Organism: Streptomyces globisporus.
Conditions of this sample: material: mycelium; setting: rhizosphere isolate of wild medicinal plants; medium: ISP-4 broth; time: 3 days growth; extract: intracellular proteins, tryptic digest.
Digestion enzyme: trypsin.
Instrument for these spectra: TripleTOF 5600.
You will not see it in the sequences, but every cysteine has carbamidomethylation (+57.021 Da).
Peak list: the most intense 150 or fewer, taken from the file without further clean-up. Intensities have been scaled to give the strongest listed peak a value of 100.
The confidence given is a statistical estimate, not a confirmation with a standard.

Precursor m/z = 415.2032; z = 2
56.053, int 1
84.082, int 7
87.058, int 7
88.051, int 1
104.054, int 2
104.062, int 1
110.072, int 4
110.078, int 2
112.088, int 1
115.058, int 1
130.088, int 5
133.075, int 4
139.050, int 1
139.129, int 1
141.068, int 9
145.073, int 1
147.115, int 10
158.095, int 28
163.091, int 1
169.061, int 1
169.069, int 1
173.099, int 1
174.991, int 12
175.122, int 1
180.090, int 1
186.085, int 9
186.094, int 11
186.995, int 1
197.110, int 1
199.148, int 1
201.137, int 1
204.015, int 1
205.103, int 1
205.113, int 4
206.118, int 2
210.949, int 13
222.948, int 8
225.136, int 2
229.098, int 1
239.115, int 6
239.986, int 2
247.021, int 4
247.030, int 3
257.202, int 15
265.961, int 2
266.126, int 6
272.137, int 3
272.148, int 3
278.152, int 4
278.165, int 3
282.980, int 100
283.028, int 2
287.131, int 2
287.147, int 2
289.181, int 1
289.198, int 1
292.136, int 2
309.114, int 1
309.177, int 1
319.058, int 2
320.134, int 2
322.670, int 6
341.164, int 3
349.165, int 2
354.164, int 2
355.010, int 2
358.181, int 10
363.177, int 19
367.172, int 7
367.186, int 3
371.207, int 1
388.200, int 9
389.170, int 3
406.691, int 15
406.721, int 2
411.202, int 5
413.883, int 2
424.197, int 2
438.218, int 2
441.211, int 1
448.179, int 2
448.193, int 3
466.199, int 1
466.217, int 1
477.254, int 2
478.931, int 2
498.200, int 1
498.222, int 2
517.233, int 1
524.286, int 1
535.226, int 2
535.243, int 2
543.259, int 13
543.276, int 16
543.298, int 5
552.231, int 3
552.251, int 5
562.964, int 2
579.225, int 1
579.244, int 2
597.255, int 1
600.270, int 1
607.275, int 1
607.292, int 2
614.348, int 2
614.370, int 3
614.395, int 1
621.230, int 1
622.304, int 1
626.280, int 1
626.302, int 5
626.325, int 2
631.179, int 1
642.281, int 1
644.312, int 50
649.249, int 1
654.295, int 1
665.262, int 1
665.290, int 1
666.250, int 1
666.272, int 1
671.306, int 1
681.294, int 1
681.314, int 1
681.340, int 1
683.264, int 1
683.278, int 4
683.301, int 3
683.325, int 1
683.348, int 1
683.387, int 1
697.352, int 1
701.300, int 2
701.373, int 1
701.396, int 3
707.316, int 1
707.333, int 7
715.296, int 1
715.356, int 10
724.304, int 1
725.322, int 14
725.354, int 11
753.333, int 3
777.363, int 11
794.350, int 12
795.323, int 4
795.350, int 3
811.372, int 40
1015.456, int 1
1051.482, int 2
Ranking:
  NATHQMK (confidence 0.99)
Molecular formula: C33H56N12O11S
Monoisotopic mass: 828.3912 Da
Precursor mass error: +0.8 ppm
Bond coverage: 6 of 6
Order not shown by the fragments: none
Fragment ions: 84.082 K-NH3 immonium; 104.054 M immonium; 110.072 H immonium; 130.088 y1-NH3; 147.115 y1; 158.095 a2; 169.061 b2-NH3; 186.085 b2; 272.137 y4²⁺; 278.152 y2; 287.131 b3; 358.181 y6²⁺; 367.172 internal THQ; 388.200 y3-H2O; 406.691 parent-NH3²⁺; 424.197 b4; 535.226 b5-NH3; 543.276 y4; 552.251 b5; 626.302 y5-H2O; 644.312 y5; 665.290 b6-H2O; 666.272 b6-NH3; 683.301 b6; 697.352 y6-H2O; 715.356 y6